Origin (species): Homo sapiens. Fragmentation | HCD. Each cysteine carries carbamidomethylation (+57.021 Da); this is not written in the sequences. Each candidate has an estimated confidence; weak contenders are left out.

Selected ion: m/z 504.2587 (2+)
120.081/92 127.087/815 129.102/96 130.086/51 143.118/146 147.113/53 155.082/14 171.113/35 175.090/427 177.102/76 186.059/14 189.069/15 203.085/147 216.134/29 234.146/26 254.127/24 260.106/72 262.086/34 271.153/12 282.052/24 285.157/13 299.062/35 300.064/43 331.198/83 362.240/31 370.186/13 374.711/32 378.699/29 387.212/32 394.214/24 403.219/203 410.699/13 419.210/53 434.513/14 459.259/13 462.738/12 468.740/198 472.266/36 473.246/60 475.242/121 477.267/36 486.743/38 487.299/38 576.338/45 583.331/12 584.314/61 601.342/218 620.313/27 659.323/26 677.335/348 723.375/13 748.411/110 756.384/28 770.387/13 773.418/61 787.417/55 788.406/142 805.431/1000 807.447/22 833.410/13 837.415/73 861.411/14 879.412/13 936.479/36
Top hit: AMGFNRPSK (confident)
Mods: none
Precursor mass error: +1.0 ppm
Share of listed intensity explained: 59%
Neutral mass: 1006.503 Da
Assigned peaks:
m/z 147.113: y1
m/z 234.146: y2
m/z 331.198: y3
m/z 487.299: y4
m/z 601.342: y5
m/z 748.411: y6
m/z 374.711: y6 2+
m/z 805.431: y7
m/z 403.219: y7 2+
m/z 936.479: y8
m/z 468.740: y8 2+
m/z 203.085: b2
m/z 260.106: b3
m/z 861.411: b8
m/z 129.102: y1-H2O
m/z 130.086: y1-NH3
m/z 216.134: y2-H2O
m/z 583.331: y5-H2O
m/z 584.314: y5-NH3
m/z 787.417: y7-H2O
m/z 788.406: y7-NH3
m/z 394.214: y7-H2O 2+
m/z 175.090: a2
m/z 833.410: a8
m/z 189.069: internal-MG
m/z 271.153: internal-NR
m/z 475.242: internal-GFNR
m/z 120.081: immonium F